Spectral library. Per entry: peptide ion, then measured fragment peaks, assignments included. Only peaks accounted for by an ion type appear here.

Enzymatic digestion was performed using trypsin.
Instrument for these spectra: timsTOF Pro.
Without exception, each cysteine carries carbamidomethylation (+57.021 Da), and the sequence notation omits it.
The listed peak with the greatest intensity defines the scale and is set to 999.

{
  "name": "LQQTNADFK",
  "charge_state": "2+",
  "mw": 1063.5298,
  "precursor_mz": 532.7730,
  "mz": [225.124, 277.151, 294.183, 301.117, 370.211, 402.161, 409.208, 462.232, 467.220, 480.246, 577.258, 594.289, 695.335, 823.391, 934.426],
  "intensity": [190, 64, 532, 89, 59, 347, 424, 93, 69, 352, 241, 514, 999, 717, 300],
  "assignment": ["b2-NH3", "y2-NH3", "y2", "int. NAD", "b3", "int. TNAD", "y3", "y4-H2O", "y8-H2O++", "y4", "y5-NH3", "y5", "y6", "y7", "y8-NH3"]
}
Match probability: 99%

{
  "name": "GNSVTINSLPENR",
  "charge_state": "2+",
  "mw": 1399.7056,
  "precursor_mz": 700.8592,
  "mz": [241.093, 358.170, 418.206, 441.208, 459.218, 498.224, 515.256, 554.291, 572.300, 628.340, 668.331, 669.312, 715.372, 812.397, 829.414, 868.458, 925.474, 942.500, 1026.526, 1043.547, 1142.612, 1229.651, 1400.717],
  "intensity": [62, 24, 25, 30, 117, 72, 696, 61, 40, 193, 56, 38, 371, 58, 999, 44, 71, 404, 62, 838, 47, 82, 68],
  "assignment": ["b3-H2O", "b4", "y3", "b5-H2O", "b5", "y4-NH3", "y4", "b6-H2O", "b6", "y5", "b7-H2O", "b7-NH3", "y6", "y7-NH3", "y7", "b9-H2O", "y8-NH3", "y8", "y9-NH3", "y9", "y10", "y11", "parent"]
}
Match probability: 99%

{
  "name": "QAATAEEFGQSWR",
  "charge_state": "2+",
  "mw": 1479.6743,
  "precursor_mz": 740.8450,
  "mz": [271.140, 354.180, 355.160, 361.198, 426.196, 448.230, 555.240, 559.257, 572.267, 596.773, 616.284, 633.311, 684.284, 780.376, 830.368, 831.352, 909.423, 1020.446, 1038.464, 1109.500, 1210.537, 1281.595, 1352.631, 1480.683],
  "intensity": [57, 59, 95, 103, 174, 66, 232, 60, 202, 58, 56, 612, 196, 583, 76, 66, 745, 70, 999, 584, 146, 136, 77, 273],
  "assignment": ["b3", "b4-H2O", "b4-NH3", "y2", "b5-NH3", "y3", "b6-NH3", "y4-NH3", "b6", "y10-H2O++", "y5-NH3", "y5", "b7-NH3", "y6", "b8-H2O", "b8-NH3", "y7", "y8-H2O", "y8", "y9", "y10", "y11", "y12", "parent"]
}
Match probability: 99%